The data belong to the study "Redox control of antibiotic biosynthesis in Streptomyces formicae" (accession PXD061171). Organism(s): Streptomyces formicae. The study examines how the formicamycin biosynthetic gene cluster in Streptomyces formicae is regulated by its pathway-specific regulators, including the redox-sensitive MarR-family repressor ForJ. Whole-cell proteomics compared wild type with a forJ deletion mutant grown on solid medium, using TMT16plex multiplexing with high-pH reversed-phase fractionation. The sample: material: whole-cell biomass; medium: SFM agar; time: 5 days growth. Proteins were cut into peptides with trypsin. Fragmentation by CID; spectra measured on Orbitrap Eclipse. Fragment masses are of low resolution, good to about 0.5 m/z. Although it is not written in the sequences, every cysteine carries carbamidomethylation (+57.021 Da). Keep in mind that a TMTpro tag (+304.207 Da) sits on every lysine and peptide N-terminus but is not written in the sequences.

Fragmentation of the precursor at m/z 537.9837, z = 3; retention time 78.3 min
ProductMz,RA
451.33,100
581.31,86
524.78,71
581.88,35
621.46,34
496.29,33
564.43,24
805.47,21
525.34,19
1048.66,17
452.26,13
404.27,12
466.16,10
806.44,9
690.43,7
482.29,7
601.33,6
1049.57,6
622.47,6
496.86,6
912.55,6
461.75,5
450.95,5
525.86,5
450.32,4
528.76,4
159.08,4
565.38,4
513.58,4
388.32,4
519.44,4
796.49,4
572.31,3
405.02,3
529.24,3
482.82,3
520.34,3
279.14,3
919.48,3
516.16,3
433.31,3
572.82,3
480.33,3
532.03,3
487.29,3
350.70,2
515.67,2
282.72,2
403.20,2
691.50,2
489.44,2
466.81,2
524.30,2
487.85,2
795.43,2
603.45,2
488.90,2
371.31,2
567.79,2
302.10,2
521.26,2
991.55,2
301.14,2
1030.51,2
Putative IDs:
* NGTLDWGLK	confident, 99%
Modifications: only the fixed ones; Share of listed intensity explained: 72%; Backbone bonds with an ion: 5 of 8; Protein: Htaa domain-containing protein (KY5_2268c, A0A291Q6Z4); Species: Streptomyces formicae; Residues whose order the peaks leave open: N1-L4
Explained peaks:
mz,ion
159.08,imm(W)
282.72,y2^2+
403.20,b5^2+
404.27,y4^2+
433.31,y1-H2O
451.33,y1
452.26,y1 isotope
461.75,y5^2+
487.29,b6-H2O^2+
496.29,b6^2+
524.78,b7^2+
564.43,y2
565.38,y2 isotope
572.31,b8-H2O^2+
581.31,b8^2+
621.46,y3
622.47,y3 isotope
690.43,b4
691.50,b4 isotope
805.47,b5
806.44,b5 isotope
991.55,b6
1048.66,b7
1049.57,b7 isotope